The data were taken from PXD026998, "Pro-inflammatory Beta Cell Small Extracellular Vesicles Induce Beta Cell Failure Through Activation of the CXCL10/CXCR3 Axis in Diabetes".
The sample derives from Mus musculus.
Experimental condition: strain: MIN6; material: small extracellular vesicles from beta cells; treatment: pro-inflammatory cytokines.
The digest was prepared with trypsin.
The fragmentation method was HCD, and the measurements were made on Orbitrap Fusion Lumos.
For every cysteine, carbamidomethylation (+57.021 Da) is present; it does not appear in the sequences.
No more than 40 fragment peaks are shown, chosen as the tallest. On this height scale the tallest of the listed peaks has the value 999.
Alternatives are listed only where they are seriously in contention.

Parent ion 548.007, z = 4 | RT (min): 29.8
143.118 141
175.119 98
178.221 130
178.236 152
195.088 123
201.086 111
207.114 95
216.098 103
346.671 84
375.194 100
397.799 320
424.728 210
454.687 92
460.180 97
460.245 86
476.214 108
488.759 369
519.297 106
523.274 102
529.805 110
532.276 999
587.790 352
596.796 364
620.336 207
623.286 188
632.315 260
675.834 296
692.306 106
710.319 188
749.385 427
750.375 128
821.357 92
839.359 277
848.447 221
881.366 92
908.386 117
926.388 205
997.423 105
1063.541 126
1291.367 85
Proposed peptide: GIGHEESESAESGAVETTKDR 99%
Modifications: none
Molecular formula: C87H141N27O39
Calculated monoisotopic mass: 2187.9880 Da
Bond coverage: 13 of 20
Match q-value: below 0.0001
Protein match: Interferon-gamma-inducible GTPase 10 (Gm12250, Q0GUM3)
Protein positions: 90-110
Precursor neutral mass: 2187.999 Da
Order not fixed by the main ion series: G1-E6, T18-D20
Fragment annotation:
* 175.119 = y1
* 519.297 = y4
* 620.336 = y5
* 749.385 = y6
* 375.194 = y6^2
* 848.447 = y7
* 424.728 = y7^2
* 460.245 = y8^2
* 488.759 = y9^2
* 1063.541 = y10
* 532.276 = y10^2
* 596.796 = y11^2
* 632.315 = y12^2
* 675.834 = y13^2
* 623.286 = b6
* 710.319 = b7
* 839.359 = b8
* 926.388 = b9
* 997.423 = b10
* 523.274 = y10-H2O^2
* 587.790 = y11-H2O^2
* 692.306 = b7-H2O
* 821.357 = b8-H2O
* 908.386 = b9-H2O
* 454.687 = b9-H2O^2
* 143.118 = a2
* 195.088 = internal-GH
* 201.086 = internal-AE
* 216.098 = internal-SGA